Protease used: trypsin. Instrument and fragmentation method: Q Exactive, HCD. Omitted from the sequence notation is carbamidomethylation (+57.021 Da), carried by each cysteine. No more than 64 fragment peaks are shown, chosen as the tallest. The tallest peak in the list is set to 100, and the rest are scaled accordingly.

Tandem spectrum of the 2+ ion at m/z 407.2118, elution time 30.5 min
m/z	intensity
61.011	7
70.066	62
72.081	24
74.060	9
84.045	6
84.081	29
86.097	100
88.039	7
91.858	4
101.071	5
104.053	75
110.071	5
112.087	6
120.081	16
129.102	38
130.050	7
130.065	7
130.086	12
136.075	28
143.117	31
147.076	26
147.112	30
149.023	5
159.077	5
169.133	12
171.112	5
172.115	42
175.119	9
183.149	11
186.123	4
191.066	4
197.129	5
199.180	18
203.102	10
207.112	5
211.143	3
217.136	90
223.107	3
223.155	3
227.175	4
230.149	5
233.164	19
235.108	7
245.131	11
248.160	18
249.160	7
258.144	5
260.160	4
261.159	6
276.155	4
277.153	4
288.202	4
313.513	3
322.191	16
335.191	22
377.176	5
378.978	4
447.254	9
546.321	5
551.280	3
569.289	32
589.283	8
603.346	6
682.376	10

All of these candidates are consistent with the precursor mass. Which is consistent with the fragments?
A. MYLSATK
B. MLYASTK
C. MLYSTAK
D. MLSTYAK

Choice B, MLYASTK. Matched fragment ions of the b and y series: 4 for A, 6 for B, 4 for C and 4 for D.

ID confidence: strong, 95%
Fragment assignments: {"Imm-T": 74.060, "Imm-K-NH3": 84.081, "Imm-L/I": 86.097, "Imm-M": 104.053, "y(1)-H2O+": 129.102, "y(1)-NH3+": 130.086, "Imm-Y": 136.075, "y(1)+": 147.112, "int AS": 159.077, "int YA-CO": 207.112, "a(2)+": 217.136, "y(2)-H2O+": 230.149, "int YA": 235.108, "b(2)+": 245.131, "y(2)+": 248.160, "int LY-CO": 249.160, "int LY": 277.153, "y(3)+": 335.191, "y(5)-H2O+": 551.280, "y(5)+": 569.289, "y(6)+": 682.376}